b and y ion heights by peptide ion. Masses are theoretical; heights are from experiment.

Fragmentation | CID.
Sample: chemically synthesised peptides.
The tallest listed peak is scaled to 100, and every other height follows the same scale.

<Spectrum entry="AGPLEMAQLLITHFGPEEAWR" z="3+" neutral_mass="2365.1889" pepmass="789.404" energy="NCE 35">
<mz>339.203 422.701 432.235 468.245 561.278 564.765 599.286 615.289 670.323 671.831 688.374 728.373 761.908 844.395 848.944 884.462 911.466 949.983 991.463 1014.504 1024.550 1071.046 1119.572 1128.522 1137.634</mz>
<RelativeIntensity>4 2 2 8 4 10 8 17 6 35 8 21 13 12 19 52 8 100 13 88 23 19 6 4 4</RelativeIntensity>
<ann>"b4" "y7²⁺" "y3" "b5" "y4" "y9²⁺" "b6" "y10²⁺" "b7" "y11²⁺" "b13²⁺" "y12²⁺" "b14²⁺" "y7" "y14²⁺" "y15²⁺" "b9" "y16²⁺" "y8" "y17²⁺" "b10" "y18²⁺" "y19²⁺" "y9" "b11"</ann>
</Spectrum>

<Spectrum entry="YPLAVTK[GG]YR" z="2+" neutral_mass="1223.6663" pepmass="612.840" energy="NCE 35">
<mz>261.123 338.182 374.207 390.722 426.240 445.245 482.782 525.785 531.309 544.313 580.320 645.361 681.368 780.436 851.473 887.499 964.557 1050.562 1061.610</mz>
<RelativeIntensity>15 19 15 4 2 26 14 2 100 29 29 6 95 82 76 12 40 6 4</RelativeIntensity>
<ann>"b2" "y2" "b3" "y5²⁺" "y6²⁺" "b4" "y7²⁺" "b8²⁺" "y8²⁺" "b5" "y3" "b6" "y4" "y5" "y6" "b7" "y7" "b8" "y8"</ann>
</Spectrum>

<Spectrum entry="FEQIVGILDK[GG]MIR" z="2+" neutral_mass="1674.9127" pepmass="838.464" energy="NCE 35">
<mz>277.118 288.203 405.177 419.243 501.792 518.261 530.303 579.837 617.329 629.346 661.381 674.351 694.866 700.408 751.408 764.929 776.408 787.435 889.492 900.519 1002.576 1015.546 1059.598 1158.666 1257.684 1271.750 1388.724 1399.809 1501.808</mz>
<RelativeIntensity>5 3 21 7 1 17 2 1 19 1 19 7 1 8 1 2 30 18 47 11 14 5 100 39 4 9 4 2 7</RelativeIntensity>
<ann>"b2" "y2" "b3" "y3" "y7²⁺" "b4" "y8²⁺" "y9²⁺" "b5" "b10²⁺" "y4" "b6" "b11²⁺" "y11²⁺" "b12²⁺" "y12²⁺" "y5" "b7" "y6" "b8" "y7" "b9" "y8" "y9" "b10" "y10" "b11" "y11" "b12"</ann>
</Spectrum>

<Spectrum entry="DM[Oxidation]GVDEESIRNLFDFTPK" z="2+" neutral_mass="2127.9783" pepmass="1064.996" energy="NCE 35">
<mz>492.282 754.377 798.407 855.920 933.965 943.417 981.504 991.944 992.388 1007.483 1137.605 1337.721 1375.616 1466.764 1522.684 1595.806 1637.711 1784.780 1885.827</mz>
<RelativeIntensity>24 4 28 4 12 8 8 8 8 100 4 8 8 4 16 8 64 8 32</RelativeIntensity>
<ann>"y4" "y6" "y13²⁺" "y14²⁺" "y16²⁺" "b16²⁺" "y8" "b17²⁺" "b9" "y17²⁺" "y9" "y11" "b12" "y12" "b13" "y13" "b14" "b15" "b16"</ann>
</Spectrum>

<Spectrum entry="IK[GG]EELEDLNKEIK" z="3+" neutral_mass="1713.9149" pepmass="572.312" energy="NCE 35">
<mz>243.140 259.171 260.197 356.229 364.203 372.734 389.239 428.724 430.248 485.272 486.238 494.769 517.334 542.780 551.311 599.801 614.314 615.832 631.377 663.849 680.354 727.398 728.370 744.461 784.912 801.423 856.441 859.488 971.468 988.531 1084.552 1101.615 1198.595</mz>
<RelativeIntensity>7 2 49 10 2 20 4 3 32 17 7 6 7 2 22 5 18 11 19 10 100 16 81 14 10 56 13 16 18 4 5 4 4</RelativeIntensity>
<ann>"b3²⁺" "y4²⁺" "y2" "b2" "b5²⁺" "y6²⁺" "y3" "b6²⁺" "y7²⁺" "b3" "b7²⁺" "y8²⁺" "y4" "b8²⁺" "y9²⁺" "b9²⁺" "b4" "y10²⁺" "y5" "b10²⁺" "y11²⁺" "b5" "b11²⁺" "y6" "b12²⁺" "y12²⁺" "b6" "y7" "b7" "y8" "b8" "y9" "b9"</ann>
</Spectrum>

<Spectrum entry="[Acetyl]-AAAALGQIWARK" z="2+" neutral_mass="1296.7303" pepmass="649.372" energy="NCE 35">
<mz>185.092 256.129 303.214 327.166 374.251 429.751 440.250 486.293 497.272 521.811 557.330 560.330 576.320 592.849 625.330 673.414 738.414 801.473 858.494 924.494 971.578 995.531 1042.616 1113.653 1151.632</mz>
<RelativeIntensity>7 59 5 66 11 4 21 19 12 16 21 39 2 24 4 27 17 20 100 4 33 1 18 2 7</RelativeIntensity>
<ann>"b2" "b3" "y2" "b4" "y3" "y7²⁺" "b5" "y8²⁺" "b6" "y9²⁺" "y10²⁺" "y4" "b11²⁺" "y11²⁺" "b7" "y5" "b8" "y6" "y7" "b9" "y8" "b10" "y9" "y10" "b11"</ann>
</Spectrum>

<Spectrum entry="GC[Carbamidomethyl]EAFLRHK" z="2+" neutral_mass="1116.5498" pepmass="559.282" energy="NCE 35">
<mz>218.059 284.172 347.102 350.716 386.235 417.700 418.139 440.273 450.756 486.229 530.771 553.357 565.208 678.292 700.425 771.462 834.393 900.505 971.452</mz>
<RelativeIntensity>25 12 19 1 11 3 16 41 21 53 17 40 3 12 72 63 75 36 100</RelativeIntensity>
<ann>"b2" "y2" "b3" "y5²⁺" "y6²⁺" "b7²⁺" "b4" "y3" "y7²⁺" "b8²⁺" "y8²⁺" "y4" "b5" "b6" "y5" "y6" "b7" "y7" "b8"</ann>
</Spectrum>